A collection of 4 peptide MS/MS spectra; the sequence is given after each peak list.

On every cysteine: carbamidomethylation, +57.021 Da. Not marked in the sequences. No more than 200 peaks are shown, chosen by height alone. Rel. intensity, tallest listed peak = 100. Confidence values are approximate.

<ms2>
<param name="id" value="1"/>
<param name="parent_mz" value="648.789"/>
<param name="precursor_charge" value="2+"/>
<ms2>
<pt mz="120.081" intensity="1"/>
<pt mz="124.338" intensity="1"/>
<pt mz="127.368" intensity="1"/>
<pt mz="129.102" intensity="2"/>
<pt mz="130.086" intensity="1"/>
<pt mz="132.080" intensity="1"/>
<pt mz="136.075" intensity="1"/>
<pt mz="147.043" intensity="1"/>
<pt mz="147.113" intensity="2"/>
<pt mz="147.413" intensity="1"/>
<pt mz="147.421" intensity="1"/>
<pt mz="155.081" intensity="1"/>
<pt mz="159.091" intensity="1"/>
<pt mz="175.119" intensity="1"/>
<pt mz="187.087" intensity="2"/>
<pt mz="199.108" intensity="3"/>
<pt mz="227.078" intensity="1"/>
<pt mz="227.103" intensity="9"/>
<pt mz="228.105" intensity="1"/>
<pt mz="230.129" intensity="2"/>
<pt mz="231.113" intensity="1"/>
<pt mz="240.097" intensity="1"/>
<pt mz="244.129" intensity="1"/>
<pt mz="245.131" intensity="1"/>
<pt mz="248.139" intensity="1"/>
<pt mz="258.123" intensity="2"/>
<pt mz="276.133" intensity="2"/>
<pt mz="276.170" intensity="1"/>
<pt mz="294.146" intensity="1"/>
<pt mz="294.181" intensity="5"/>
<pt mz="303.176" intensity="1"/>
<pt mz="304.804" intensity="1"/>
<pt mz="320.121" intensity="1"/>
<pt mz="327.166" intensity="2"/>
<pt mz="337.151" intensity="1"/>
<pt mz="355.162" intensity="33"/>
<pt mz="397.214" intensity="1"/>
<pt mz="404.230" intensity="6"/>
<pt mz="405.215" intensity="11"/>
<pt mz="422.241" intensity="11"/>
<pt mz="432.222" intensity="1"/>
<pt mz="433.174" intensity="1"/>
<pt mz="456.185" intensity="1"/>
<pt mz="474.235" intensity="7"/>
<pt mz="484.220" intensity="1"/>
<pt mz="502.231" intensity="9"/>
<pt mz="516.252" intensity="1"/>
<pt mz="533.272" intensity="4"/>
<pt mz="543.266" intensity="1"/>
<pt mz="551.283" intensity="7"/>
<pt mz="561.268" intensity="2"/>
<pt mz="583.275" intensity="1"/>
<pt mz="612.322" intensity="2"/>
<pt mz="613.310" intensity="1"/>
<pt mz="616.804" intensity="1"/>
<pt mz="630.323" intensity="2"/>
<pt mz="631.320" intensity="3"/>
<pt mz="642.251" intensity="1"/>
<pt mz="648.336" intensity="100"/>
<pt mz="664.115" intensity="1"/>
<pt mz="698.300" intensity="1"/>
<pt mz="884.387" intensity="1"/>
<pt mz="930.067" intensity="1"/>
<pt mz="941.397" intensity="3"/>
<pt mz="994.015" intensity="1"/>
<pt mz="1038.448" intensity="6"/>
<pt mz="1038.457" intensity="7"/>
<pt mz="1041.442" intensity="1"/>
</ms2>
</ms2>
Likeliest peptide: AWPGWDADSYK isolated at M+1 [high]
Annotation: y1-H2O+ at 129.102, y1-NH3+ at 130.086, immonium Y at 136.075, y1+ at 147.113, immonium W at 159.091, a2+ at 230.129, b2+ at 258.123, y3+ at 397.214, y5+ at 583.275, y6+ at 698.300, y7+ at 884.387, y8+ at 941.397, y9+ at 1038.448

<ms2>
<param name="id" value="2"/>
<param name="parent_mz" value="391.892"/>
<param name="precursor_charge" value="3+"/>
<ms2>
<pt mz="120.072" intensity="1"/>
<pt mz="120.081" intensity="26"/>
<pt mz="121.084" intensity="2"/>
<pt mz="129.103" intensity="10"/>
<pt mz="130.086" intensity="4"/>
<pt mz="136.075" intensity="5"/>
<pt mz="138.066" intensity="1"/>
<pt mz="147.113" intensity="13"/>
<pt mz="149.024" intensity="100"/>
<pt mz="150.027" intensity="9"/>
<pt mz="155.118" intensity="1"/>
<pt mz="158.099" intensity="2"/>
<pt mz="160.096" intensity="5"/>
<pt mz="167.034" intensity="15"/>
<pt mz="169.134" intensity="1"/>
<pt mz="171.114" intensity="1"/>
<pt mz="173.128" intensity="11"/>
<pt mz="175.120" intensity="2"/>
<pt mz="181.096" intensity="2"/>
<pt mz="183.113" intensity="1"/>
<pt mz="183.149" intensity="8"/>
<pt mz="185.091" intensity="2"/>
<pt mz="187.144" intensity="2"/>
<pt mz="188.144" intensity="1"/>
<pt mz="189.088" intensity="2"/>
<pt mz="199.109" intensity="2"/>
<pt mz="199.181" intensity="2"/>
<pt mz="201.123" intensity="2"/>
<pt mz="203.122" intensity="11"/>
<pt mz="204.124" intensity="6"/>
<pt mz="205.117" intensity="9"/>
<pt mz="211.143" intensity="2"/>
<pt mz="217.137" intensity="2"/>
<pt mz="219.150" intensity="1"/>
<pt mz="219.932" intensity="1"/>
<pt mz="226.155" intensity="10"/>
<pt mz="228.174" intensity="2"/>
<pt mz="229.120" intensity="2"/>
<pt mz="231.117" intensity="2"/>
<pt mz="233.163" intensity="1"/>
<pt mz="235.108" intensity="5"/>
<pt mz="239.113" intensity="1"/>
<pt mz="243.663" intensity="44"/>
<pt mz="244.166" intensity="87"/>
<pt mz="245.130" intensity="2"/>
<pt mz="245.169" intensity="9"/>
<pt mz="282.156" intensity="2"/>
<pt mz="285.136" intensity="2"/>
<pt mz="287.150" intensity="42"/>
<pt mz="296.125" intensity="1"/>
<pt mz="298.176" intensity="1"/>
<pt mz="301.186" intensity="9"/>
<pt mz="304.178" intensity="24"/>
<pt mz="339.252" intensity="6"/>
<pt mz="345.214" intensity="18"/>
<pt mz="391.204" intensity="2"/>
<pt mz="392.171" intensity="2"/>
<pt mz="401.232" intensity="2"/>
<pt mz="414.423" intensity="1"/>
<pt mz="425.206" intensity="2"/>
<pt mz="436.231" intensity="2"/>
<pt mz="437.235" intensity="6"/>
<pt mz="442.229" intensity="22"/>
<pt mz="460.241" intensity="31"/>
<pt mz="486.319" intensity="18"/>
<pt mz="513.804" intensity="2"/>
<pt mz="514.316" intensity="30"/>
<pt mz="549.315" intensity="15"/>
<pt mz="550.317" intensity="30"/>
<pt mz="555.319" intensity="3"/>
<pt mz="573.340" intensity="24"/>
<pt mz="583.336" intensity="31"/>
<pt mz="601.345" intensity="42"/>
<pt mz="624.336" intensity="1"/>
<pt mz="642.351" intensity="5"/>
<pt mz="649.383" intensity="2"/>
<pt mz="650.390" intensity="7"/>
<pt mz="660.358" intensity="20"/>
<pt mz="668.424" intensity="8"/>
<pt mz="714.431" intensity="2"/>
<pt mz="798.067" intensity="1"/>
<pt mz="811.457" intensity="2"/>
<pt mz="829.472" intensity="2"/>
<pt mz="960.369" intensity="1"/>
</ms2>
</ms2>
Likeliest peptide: FRPLSLDTPK [very high]
Annotation: immonium F at 120.081, immonium F isotope at 121.084, y1-H2O+ at 129.103, y1-NH3+ at 130.086, y1+ at 147.113, TP-CO internal at 171.114, LS-CO internal at 173.128, TP-H2O internal at 181.096, LS-H2O internal at 183.113, PL-CO internal at 183.149, TP internal at 199.109, LS internal at 201.123, PL internal at 211.143, y2-H2O+ at 226.155, LD internal at 229.120, y2+ at 244.166, y2+ isotope at 245.169, b2-NH3+ at 287.150, PLS internal at 298.176, b2+ at 304.178, y3+ at 345.214, b3+ at 401.232, y4-H2O+ at 442.229, y4+ at 460.241, a4+ at 486.319, y9++ at 513.804, b4+ at 514.316, y5-H2O+ at 555.319, b5-H2O+ at 583.336, b5+ at 601.345, y6-H2O+ at 642.351, y6+ at 660.358, b6+ at 714.431

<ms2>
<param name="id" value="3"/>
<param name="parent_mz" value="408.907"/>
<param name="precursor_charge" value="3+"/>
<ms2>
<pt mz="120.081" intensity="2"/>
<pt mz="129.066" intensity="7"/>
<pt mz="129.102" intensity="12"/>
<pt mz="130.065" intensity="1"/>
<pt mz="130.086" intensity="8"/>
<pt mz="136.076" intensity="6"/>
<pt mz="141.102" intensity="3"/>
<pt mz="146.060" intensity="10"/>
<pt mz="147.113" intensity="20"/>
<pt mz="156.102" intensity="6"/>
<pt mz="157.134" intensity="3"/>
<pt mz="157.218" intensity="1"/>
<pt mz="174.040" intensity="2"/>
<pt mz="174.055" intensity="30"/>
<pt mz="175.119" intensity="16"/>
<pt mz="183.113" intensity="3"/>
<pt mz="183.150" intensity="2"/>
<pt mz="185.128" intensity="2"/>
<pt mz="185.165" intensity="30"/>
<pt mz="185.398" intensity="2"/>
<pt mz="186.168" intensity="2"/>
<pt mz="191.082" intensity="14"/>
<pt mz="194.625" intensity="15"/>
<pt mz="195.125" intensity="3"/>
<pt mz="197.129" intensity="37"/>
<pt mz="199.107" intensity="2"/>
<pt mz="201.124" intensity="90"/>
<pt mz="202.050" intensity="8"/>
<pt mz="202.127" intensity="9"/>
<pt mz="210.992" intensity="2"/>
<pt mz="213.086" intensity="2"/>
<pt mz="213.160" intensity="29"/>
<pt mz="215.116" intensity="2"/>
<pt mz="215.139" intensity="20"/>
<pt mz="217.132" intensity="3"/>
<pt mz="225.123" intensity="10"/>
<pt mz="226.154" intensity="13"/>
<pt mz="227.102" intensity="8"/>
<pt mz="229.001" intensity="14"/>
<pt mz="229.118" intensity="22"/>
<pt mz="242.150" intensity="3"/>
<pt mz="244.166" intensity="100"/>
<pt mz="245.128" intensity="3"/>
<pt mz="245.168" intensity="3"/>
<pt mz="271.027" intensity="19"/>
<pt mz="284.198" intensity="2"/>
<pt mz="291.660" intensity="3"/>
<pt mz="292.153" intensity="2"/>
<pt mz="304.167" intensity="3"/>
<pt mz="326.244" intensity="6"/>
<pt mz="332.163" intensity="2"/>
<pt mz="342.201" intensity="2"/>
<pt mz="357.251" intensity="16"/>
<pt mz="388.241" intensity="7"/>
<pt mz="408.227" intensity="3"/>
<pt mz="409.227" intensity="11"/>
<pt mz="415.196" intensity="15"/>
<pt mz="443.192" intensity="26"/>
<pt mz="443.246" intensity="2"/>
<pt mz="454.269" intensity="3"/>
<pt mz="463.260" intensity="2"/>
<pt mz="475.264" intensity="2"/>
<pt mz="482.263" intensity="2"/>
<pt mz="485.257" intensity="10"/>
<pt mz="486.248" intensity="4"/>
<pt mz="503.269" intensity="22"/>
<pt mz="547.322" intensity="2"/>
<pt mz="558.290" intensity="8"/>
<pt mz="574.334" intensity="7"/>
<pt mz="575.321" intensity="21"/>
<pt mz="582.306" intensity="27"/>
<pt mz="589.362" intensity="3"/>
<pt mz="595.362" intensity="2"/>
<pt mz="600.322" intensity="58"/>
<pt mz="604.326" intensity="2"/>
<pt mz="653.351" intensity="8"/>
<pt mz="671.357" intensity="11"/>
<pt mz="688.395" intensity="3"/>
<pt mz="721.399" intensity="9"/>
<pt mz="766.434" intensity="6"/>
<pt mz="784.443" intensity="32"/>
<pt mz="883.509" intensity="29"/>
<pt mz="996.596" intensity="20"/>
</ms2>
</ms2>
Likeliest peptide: DIIVLAPN(+0.98)GRR [very high]
Annotation: y1+ at 175.119, y3++ at 194.625, y3++ isotope at 195.125, a2+ at 201.124, a2+ isotope at 202.127, b2+ at 229.118, VLA internal at 284.198, y5-NH3++ at 292.153, IIV internal at 326.244, b3+ at 342.201, y3+ at 388.241, y4-H2O+ at 485.257, y4+ at 503.269, y5+ at 600.322, y6+ at 671.357, y7+ at 784.443, y8+ at 883.509, y9+ at 996.596

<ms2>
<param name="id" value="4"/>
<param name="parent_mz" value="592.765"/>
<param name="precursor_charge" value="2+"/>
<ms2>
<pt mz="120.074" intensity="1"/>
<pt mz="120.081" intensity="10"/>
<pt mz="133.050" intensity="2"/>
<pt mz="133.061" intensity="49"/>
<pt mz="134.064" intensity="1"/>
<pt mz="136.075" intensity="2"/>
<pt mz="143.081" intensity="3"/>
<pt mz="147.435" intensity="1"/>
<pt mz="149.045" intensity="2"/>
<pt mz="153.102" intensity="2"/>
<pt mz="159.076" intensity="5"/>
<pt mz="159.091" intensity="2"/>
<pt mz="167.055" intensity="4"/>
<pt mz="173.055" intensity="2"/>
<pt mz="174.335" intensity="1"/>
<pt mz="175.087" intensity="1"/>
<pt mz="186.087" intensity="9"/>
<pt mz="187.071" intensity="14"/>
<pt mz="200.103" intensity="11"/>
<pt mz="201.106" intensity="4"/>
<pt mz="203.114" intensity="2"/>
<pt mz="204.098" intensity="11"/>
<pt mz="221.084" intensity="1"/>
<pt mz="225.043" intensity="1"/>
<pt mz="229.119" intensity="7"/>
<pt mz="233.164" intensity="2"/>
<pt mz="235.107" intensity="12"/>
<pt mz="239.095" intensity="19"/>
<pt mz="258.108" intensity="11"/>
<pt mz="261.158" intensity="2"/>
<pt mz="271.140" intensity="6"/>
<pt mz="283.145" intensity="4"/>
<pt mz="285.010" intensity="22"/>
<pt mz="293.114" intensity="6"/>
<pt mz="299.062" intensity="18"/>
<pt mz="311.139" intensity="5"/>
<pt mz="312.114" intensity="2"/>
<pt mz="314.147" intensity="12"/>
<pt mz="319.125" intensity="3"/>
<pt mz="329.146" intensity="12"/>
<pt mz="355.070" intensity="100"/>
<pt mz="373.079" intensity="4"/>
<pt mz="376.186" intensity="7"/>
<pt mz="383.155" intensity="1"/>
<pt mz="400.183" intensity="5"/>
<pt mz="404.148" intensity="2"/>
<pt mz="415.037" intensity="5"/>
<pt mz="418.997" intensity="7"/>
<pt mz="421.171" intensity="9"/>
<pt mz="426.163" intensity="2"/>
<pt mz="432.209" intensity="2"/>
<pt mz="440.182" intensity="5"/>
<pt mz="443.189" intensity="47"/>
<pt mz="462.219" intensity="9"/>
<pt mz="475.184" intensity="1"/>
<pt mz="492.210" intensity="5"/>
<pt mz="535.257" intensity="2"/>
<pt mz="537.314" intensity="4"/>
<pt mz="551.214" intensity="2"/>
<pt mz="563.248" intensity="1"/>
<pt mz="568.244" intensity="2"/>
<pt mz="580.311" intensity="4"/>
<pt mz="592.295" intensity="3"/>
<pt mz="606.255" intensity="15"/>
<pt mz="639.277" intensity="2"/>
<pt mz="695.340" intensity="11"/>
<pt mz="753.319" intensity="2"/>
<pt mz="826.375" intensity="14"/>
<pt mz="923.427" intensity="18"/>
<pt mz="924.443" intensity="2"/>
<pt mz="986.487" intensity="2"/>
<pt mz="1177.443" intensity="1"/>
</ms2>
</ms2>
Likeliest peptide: (+43.01)-AAQEYFIDAN [high]
Annotation: immonium F at 120.081, y1+ at 133.061, y1+ isotope at 134.064, immonium Y at 136.075, b2+ at 186.087, y2-NH3+ at 187.071, y2+ at 204.098, b3+ at 314.147, y3+ at 319.125, AQE internal at 329.146, FID internal at 376.186, QEY internal at 421.171, b4-NH3+ at 426.163, y4+ at 432.209, EYF internal at 440.182, b4+ at 443.189, AQEY internal at 492.210, QEYF internal at 568.244, b5+ at 606.255, b6+ at 753.319

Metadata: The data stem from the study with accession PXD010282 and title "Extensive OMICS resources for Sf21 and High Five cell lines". Organisms in this study: Spodoptera frugiperda and Trichoplusia ni. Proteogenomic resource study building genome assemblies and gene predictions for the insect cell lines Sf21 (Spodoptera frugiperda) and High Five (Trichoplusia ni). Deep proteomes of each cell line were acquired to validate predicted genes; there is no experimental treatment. Enzymatic digestion was performed using trypsin. Multiply charged fragments may be listed at their singly charged m/z, since the data were charge-deconvoluted.